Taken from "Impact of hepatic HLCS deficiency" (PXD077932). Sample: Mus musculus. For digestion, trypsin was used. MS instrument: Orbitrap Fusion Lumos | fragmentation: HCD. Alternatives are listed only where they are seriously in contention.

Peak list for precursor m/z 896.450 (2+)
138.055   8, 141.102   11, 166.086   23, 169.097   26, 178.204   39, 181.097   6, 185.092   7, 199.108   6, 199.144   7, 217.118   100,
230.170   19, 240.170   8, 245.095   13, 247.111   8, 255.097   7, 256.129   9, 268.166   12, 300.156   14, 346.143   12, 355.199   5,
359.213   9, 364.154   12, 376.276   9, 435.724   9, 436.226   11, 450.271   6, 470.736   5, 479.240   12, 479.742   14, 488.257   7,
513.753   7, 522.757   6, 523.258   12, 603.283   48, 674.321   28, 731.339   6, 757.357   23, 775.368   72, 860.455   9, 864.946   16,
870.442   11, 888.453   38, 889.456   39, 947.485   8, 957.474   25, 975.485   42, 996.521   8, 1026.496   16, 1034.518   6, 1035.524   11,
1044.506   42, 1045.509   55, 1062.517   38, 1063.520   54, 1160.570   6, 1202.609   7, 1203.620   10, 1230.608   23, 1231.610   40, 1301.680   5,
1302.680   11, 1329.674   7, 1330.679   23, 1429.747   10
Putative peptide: [TMT6plex]-EEDATLSSPAVVM[Oxidation]PT (99%)
Modifications: a TMT 6/10/11-plex tag on the N-terminus and oxidation on M13
Theoretical neutral mass: 1790.8811 Da
Share of listed intensity explained: 67%
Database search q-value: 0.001
Source protein: Methylmalonate-semialdehyde/malonate-semialdehyde dehydrogenase [acylating], mitochondrial (Aldh6a1, Q9EQ20)
Residues: 518-532
Termini: one end was not made by the enzyme
Residues whose order the peaks leave open: P9-A10, P14-T15
Peak assignments: 141.102 internal PA-CO | 169.097 internal PA | 185.092 internal SP | 199.108 y2-H2O | 199.144 internal VV | 217.118 y2 | 230.170 cleaved tag | 245.095 internal M[Oxidation]P | 247.111 internal VM[Oxidation] | 256.129 internal SPA | 268.166 internal PAV | 300.156 y3-CH4SO | 346.143 y3-H2O | 355.199 internal SPAV | 359.213 b1 | 364.154 y3 | 488.257 b2 | 603.283 b3 | 674.321 b4 | 757.357 b5-H2O | 775.368 b5 | 860.455 a6 | 870.442 b6-H2O | 888.453 b6 | 889.456 b6 13C | 947.485 a7 | 957.474 b7-H2O | 975.485 b7 | 1034.518 a8 | 1044.506 b8-H2O | 1045.509 b8-H2O 13C | 1062.517 b8 | 1202.609 a10 | 1230.608 b10 | 1301.680 a11 | 1329.674 b11